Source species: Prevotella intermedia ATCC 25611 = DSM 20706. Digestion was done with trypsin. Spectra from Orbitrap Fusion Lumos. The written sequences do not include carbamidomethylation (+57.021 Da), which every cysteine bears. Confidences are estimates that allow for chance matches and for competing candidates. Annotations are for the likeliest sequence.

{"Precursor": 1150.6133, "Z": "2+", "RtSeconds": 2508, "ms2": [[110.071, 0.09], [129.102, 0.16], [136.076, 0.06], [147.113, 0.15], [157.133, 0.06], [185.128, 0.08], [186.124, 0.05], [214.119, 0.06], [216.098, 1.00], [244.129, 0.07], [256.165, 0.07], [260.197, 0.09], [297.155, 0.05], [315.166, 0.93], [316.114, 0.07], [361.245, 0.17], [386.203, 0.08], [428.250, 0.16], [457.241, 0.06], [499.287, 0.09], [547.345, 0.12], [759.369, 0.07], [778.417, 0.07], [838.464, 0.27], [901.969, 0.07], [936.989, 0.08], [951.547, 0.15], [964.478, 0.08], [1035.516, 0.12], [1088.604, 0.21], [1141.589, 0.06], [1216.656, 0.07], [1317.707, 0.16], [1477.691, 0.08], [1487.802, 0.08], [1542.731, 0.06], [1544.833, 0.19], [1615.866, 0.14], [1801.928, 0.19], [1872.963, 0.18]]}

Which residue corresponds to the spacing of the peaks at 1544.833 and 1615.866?
Spacing 71.033 -> alanine (A), residue mass 71.037.

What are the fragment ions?
147.11 -> y1 | 260.20 -> y2 | 361.25 -> y3 | 547.35 -> y5 | 838.46 -> y8 | 951.55 -> y9 | 1088.60 -> y10 | 1216.66 -> y11 | 1317.71 -> y12 | 1487.80 -> y14 | 1544.83 -> y15 | 1615.87 -> y16 | 1801.93 -> y18 | 1872.96 -> y19 | 936.99 -> y19^2+ | 216.10 -> b2 | 315.17 -> b3 | 428.25 -> b4 | 499.29 -> b5 | 129.10 -> y1-H2O | 297.16 -> b3-H2O | 1141.59 -> p-H2O^2+ | 157.13 -> int. IA-CO | 185.13 -> int. IA | 186.12 -> int. NV-CO | 214.12 -> int. NV | 110.07 -> imm. H | 136.08 -> imm. Y

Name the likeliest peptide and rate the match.
TNVIAGEAGGITQHIGAYSVTLK
Estimated confidence: confident

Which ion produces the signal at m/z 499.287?
m/z 499.287 is identified as b5, representing the first 5 residues (TNVIA), charge 1+.